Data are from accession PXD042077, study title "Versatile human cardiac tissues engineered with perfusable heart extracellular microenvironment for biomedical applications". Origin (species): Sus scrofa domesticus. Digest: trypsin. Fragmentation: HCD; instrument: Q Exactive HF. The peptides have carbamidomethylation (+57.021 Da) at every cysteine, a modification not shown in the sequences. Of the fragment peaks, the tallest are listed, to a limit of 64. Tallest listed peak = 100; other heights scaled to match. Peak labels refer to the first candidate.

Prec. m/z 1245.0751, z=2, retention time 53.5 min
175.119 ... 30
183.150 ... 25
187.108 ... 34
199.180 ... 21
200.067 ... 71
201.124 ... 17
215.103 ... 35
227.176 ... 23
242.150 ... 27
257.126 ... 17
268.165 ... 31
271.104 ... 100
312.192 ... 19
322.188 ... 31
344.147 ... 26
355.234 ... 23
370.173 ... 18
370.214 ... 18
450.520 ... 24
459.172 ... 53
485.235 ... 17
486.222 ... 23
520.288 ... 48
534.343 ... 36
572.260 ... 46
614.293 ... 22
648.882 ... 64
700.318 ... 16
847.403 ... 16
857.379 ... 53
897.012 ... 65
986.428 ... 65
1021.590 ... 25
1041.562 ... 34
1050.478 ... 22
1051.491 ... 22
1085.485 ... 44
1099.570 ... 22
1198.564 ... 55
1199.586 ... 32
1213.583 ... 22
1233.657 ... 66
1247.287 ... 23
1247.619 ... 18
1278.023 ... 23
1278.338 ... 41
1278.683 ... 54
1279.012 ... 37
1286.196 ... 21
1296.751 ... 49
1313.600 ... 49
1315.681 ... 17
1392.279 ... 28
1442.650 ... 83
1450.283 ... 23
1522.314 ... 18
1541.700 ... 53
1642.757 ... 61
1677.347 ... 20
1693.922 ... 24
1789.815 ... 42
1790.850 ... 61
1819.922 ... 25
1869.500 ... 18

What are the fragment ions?
* 175.119 = y1 +R
* 322.188 = y2 +F
* 614.293 = y4 +YE
* 857.379 = y7 +GGE
* 986.428 = y8 +E
* 1085.485 = y9 +V
* 1198.564 = y10 +L
* 1313.600 = y11 +D
* 1442.650 = y12 +E
* 1541.700 = y13 +V
* 1642.757 = y14 +T
* 1789.815 = y15 +F
* 215.103 = b2 +DV
* 344.147 = b3 +E
* 459.172 = b4 +D
* 572.260 = b5 +L
* 700.318 = b6 +Q
* 187.108 = a2
* 486.222 = internal-EDLQ

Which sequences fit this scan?
DVEDLQFTVEDLVEGGEYEFR
Match probability: 99%

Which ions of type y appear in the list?
y1, y2, y4, y7, y8, y9, y10, y11, y12, y13, y14 and y15.